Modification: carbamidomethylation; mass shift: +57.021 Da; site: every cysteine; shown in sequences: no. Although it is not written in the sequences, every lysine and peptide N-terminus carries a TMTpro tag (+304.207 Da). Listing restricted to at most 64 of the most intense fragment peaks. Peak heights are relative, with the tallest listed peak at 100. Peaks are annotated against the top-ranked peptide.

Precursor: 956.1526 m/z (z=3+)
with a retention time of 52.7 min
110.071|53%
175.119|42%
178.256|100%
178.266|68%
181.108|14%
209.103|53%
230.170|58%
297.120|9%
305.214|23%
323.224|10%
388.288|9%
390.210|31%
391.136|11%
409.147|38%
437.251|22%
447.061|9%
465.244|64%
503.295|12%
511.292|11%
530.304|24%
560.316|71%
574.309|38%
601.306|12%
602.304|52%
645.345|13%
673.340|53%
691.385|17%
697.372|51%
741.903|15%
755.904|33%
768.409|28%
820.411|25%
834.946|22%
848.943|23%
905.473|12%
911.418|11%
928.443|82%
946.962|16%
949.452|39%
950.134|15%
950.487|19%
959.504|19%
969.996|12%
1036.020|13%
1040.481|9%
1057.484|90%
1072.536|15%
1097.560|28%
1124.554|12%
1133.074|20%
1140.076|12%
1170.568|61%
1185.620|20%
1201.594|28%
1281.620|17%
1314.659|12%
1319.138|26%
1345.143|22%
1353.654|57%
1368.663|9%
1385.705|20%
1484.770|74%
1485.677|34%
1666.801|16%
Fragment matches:
y_1 +R 175.119
y_4 +GGT 390.210
y_5 +I 503.295
y_6 +G 560.316
y_7 +H 697.372
y_8 +A 768.409
y_9 +C 928.443
y_10 +E 1057.484
y_11 +I 1170.568
y_13 +EW 1485.677
y_14++ +K 959.504
y_16++ +FE 1097.560
y_17++ +A 1133.074
y_18++ +H 1201.594
b_1 +C 465.244
b_2 +H 602.304
b_3 +A 673.340
b_4 +F 820.411
b_5 +E 949.452
b_6++ +K 691.385
b_7++ +E 755.904
b_8++ +W 848.943
b_9++ +I 905.473
b_10++ +E 969.996
y_9-NH3 911.418
y_17-NH3++ 1124.554
a_1 437.251
a_2 574.309
a_3 645.345
prec-H2O+++ 950.134
prec-NH3+++ 950.487
internal HA-CO 181.108
internal HA 209.103
imm. H 110.071
cleaved tag 305.214
What it could be: {"CHAFEKEWIECAHGIGGTR": "99%"}
Molecular formula: C113[13C]14H194N32[15N]4O35S2
Theoretical neutral mass: 2865.4300 Da
Precursor mass error: +2.1 ppm
Explained intensity: 62%
Bond coverage: 16 of 18
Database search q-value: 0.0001

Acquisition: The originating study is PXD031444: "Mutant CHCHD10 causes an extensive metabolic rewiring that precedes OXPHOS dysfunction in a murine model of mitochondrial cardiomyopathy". The biological source of the sample is Mus musculus. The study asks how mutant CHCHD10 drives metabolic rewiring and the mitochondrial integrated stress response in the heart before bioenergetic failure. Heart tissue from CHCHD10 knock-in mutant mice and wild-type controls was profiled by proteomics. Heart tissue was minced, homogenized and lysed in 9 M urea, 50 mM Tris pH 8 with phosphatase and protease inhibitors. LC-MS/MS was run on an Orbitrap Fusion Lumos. Experimental condition: material: heart. The digesting enzyme was trypsin. Which instrument and fragmentation? Orbitrap Fusion Lumos and HCD.